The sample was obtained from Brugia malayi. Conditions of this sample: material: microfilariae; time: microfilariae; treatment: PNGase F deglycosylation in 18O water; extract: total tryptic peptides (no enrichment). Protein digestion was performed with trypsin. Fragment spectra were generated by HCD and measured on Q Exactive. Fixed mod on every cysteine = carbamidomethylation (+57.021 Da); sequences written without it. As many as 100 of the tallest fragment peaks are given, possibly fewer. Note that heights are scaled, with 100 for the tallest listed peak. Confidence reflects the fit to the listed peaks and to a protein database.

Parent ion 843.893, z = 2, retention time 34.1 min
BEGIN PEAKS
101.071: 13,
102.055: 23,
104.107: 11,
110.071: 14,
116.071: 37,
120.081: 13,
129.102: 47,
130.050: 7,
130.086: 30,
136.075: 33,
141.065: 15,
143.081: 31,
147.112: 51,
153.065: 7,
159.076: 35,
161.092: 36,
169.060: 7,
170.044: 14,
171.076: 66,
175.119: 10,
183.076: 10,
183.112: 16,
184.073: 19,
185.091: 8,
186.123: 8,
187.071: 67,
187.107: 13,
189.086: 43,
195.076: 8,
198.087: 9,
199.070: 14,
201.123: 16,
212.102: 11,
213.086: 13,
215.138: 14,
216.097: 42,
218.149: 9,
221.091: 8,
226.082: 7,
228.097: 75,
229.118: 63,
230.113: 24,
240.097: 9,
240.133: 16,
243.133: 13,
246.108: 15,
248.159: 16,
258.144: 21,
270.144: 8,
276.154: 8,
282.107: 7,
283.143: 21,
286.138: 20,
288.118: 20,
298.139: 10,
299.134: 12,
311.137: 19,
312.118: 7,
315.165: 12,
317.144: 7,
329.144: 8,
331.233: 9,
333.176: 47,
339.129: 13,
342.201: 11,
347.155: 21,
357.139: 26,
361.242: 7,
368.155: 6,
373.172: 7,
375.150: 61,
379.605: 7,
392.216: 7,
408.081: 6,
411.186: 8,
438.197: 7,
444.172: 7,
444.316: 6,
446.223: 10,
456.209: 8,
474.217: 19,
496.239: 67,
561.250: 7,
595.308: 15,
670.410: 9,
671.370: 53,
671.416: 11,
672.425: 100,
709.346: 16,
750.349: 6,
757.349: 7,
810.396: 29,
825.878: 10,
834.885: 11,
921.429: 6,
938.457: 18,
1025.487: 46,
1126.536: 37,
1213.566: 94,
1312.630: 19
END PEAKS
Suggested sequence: STGEVSTSQTNVYGEK (high)
Modifications: none
Molecular formula: C69H111N19O30
Matched intensity: 67%
Order not shown by the fragments: S1-T2
Annotation: 101.071 [imm Q], 102.055 [imm E], 129.102 [y1-H2O], 130.086 [y1-NH3], 136.075 [imm Y], 141.065 [TG-H2O internal], 147.112 [y1], 159.076 [TG internal], 161.092 [a2], 169.060 [GE-H2O internal], 171.076 [b2-H2O], 187.071 [GE internal], 187.107 [VS internal], 189.086 [b2], 198.087 [SQ-H2O internal], 201.123 [EV-CO internal], 212.102 [QT-H2O internal], 216.097 [SQ internal], 221.091 [YG internal], 228.097 [b3-H2O], 229.118 [EV internal], 230.113 [QT internal], 246.108 [b3], 258.144 [y2-H2O], 276.154 [y2], 286.138 [GEV internal], 288.118 [TGE internal], 299.134 [TSQ-H2O internal], 315.165 [y3-H2O], 317.144 [TSQ internal], 333.176 [y3], 347.155 [a4], 357.139 [b4-H2O], 373.172 [GEVS internal], 375.150 [b4], 446.223 [a5], 456.209 [b5-H2O], 474.217 [b5], 496.239 [y4], 561.250 [b6], 595.308 [y5], 709.346 [y6], 810.396 [y7], 834.885 [p-H2O^2], 921.429 [y8-NH3], 938.457 [y8], 1025.487 [y9], 1126.536 [y10], 1213.566 [y11], 1312.630 [y12]